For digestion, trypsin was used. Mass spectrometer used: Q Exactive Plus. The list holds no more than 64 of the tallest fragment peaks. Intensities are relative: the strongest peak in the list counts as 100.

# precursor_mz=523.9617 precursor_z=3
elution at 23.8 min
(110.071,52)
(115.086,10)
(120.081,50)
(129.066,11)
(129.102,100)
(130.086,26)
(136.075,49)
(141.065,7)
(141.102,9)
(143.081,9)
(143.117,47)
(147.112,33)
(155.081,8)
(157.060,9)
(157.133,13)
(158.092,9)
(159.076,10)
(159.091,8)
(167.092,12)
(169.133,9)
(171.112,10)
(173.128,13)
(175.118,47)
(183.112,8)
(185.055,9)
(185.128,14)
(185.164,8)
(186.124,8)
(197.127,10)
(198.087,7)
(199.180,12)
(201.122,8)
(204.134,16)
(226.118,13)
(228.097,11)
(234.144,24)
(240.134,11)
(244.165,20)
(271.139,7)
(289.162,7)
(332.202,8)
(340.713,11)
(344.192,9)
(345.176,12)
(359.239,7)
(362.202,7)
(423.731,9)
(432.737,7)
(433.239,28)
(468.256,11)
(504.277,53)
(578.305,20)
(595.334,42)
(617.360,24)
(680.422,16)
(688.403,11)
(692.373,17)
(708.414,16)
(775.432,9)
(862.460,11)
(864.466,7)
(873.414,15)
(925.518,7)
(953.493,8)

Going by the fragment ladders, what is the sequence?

Precursor m/z 523.9617 at 3+ works out to 1568.863 Da neutral mass.

Start at 19.018 (water plus a proton) and follow the y series from the C-terminus:
y1 147.112: +128.094 = K
y2 234.144: +87.032 = S
y3 362.202: +128.058 = Q
y4 433.239: +71.037 = A
y5 504.277: +71.038 = A
y6 617.360: +113.083 = L/I
y7 688.403: +71.043 = A
y8 775.432: +87.029 = S
y9 862.460: +87.028 = S
MH+ exceeds the last y ion by 707.41, corresponding to an unread stretch

Stepping through the b ions from the N-terminus, beginning from a proton (1.007):
b ion 595.334: +594.327 = an unread stretch
b ion 708.414: +113.080 = L/I

Reading, N- to C-terminus: [594.327 Da]LSSALAAQSK (unresolved stretches are given as masses). Any L could be I.

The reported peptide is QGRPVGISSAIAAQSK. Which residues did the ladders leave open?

Gap 594.327 -> QGRPVG (594.324)
The whole peptide comes to 1568.863 Da, against 1568.863 measured.

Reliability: 99%
Peak assignments: y1-18 = 129.102, y1-17 = 130.086, y1 = 147.112, a2 = 158.092, y2 = 234.144, internal AAQ = 271.139, b6-18(2+) = 289.162, y3-18 = 344.192, y3-17 = 345.176, y3 = 362.202, b9-18(2+) = 432.737, y4 = 433.239, b10-18(2+) = 468.256, y5 = 504.277, b6-17 = 578.305, b6 = 595.334, y6 = 617.360, a7 = 680.422, y7 = 688.403, b7 = 708.414, y8 = 775.432, y9 = 862.460, b9-18 = 864.466